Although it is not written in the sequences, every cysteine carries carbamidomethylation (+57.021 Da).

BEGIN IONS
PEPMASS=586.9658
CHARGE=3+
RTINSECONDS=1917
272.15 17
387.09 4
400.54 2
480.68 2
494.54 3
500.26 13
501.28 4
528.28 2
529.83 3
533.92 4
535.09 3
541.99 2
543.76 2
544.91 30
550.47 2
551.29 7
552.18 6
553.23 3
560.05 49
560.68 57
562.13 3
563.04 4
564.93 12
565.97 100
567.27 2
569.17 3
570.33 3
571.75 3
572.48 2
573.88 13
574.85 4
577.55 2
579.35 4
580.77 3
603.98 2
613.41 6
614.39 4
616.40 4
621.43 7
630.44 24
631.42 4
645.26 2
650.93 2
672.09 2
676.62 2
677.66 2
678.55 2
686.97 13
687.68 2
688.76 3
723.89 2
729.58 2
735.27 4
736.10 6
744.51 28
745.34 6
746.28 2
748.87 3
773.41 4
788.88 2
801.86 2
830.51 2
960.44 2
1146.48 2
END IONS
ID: ISDTHYAATWLLDPR (confidence 0.90)
Molecular formula: C80H119N21O24
Calculated mass: 1757.8737 Da
Precursor error: +1.1 ppm
Share of listed intensity explained: 27%
Bonds covered: 6 of 14
Order not shown by the fragments: I1-T4, H5-T9, P14-R15
Ions assigned:
  272.15 y2
  387.09 y3
  500.26 y4
  613.41 y5
  672.09 y11^2
  960.44 b9
  1146.48 b10
  573.88 b10^2
  630.44 b11^2
  686.97 b12^2
  744.51 b13^2
  564.93 b10-H2O^2
  501.28 y4 isotope

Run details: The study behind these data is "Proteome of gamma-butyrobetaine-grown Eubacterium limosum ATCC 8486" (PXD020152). Sample from Eubacterium limosum. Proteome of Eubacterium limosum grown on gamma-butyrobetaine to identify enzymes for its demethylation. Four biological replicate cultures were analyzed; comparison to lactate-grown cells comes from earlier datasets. Recorded for this sample: strain: ATCC 8486; genome: CP019962.1; material: cells; treatment: gamma-butyrobetaine as growth substrate; dose: 50 mM; medium: defined anaerobic low salt medium. The digest was prepared with trypsin. The spectra were recorded on Orbitrap Fusion. The fragment scans are low resolution (about ±0.5 m/z).